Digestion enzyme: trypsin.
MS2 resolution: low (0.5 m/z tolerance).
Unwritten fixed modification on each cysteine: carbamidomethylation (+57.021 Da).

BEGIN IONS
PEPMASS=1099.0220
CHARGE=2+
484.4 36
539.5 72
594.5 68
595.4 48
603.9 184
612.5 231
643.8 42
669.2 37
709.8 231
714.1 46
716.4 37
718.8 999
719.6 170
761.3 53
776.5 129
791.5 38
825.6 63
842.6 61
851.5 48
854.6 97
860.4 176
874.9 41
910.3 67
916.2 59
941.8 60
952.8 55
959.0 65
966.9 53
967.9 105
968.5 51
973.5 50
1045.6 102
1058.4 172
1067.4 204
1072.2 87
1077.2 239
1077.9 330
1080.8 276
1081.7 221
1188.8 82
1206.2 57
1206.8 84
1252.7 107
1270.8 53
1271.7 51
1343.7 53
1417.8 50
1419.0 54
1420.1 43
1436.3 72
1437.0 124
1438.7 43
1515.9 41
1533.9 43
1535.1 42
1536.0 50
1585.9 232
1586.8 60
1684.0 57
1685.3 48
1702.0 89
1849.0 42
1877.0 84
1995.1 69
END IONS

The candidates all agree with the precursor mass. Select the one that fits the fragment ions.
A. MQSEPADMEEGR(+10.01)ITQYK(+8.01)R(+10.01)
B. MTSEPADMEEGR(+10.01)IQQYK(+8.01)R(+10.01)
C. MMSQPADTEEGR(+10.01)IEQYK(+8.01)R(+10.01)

(C)
How many b and y ions match? 6 for A, 6 for B and 15 for C.

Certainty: 99%
Peak assignments: 718.8 is y11++; 1077.9 is y8; 1585.9 is b14; 612.5 is y4; 603.9 is y9++; 860.4 is y14++; 776.5 is y12++; 1437.0 is y11; 854.6 is y6; 1702.0 is y14-H2O; 1206.8 is y9; 1877.0 is b16; 1188.8 is y9-H2O; 1995.1 is b17-H2O; 594.5 is y4-H2O; 1586.8 is b14 isotope; 1419.0 is y11-H2O; 761.3 is b7; 1343.7 is b12; 973.5 is b9-H2O; 1420.1 is y11-H2O isotope; 1533.9 is y12-H2O; 1438.7 is b13-H2O; 1849.0 is a16; 484.4 is y3